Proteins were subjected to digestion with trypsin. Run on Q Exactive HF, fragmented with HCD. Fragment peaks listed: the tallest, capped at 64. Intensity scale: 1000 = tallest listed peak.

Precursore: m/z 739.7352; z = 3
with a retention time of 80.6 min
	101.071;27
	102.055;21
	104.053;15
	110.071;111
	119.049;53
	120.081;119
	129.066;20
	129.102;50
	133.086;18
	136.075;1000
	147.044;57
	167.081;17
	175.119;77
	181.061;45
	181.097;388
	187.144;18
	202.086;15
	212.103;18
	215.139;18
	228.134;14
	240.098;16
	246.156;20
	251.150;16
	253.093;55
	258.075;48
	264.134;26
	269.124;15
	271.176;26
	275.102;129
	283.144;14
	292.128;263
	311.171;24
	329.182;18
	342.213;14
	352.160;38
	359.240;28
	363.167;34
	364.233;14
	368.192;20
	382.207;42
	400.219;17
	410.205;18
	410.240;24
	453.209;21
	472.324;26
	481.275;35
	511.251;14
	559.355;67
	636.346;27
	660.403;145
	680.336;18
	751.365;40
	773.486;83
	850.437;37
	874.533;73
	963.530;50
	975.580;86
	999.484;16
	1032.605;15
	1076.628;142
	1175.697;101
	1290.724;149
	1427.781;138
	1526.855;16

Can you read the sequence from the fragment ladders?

Precursor record: m/z 739.7352 | charge 3+ | neutral mass 2216.184 Da.

y series read C-terminus first; origin at water plus a proton (19.018):
y1 175.119: +156.101 = R
y2 246.156: +71.037 = A
y3 359.240: +113.084 = L/I
y4 472.324: +113.084 = L/I
y5 559.355: +87.031 = S
y6 660.403: +101.048 = T
y7 773.486: +113.083 = L/I
y8 874.533: +101.047 = T
y9 975.580: +101.047 = T
y10 1076.628: +101.048 = T
y11 1175.697: +99.069 = V
y12 1290.724: +115.027 = D
y13 1427.781: +137.057 = H
y14 1526.855: +99.074 = V
Last y ion to MH+: 690.34 = an unresolved gap

Here is the b series, read from the N-terminus and starting from a proton (1.007):
b2 292.128: +291.121 = a mass that would fit Q + Y
b3 363.167: +71.039 = A

The complement of y 1526.855 lies 328.18 from b 363.167: an unresolved gap

The steps fix [291.121]A[328.18]VHDVTTTLTSLLAR, where a mass stands for residues that they leave open. Each L may be isoleucine.

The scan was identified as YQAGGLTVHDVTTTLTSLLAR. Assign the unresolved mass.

291.121 = YQ (calculated 291.122)
328.18 = GGLT (calculated 328.175)
Peptide mass: 2216.180 Da (calculated).

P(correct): 0.99
Peak identities:
y1 +R 175.119
y2 +A 246.156
y3 +L 359.240
y4 +L 472.324
y5 +S 559.355
y6 +T 660.403
y7 +L 773.486
y8 +T 874.533
y9 +T 975.580
y10 +T 1076.628
y11 +V 1175.697
y12 +D 1290.724
y13 +H 1427.781
y14 +V 1526.855
y19++ 963.530
b2 +YQ 292.128
b3 +A 363.167
y3-NH3 342.213
y5-H2O++ 271.176
b2-NH3 275.102
a2 264.134
internal AG 129.066
internal LT-CO 187.144
internal LT 215.139
internal GGL 228.134
internal HD 253.093
internal GGLT 329.182
internal VHD 352.160
internal TVHD 453.209
imm(Q) 101.071
imm(H) 110.071
imm(Y) 136.075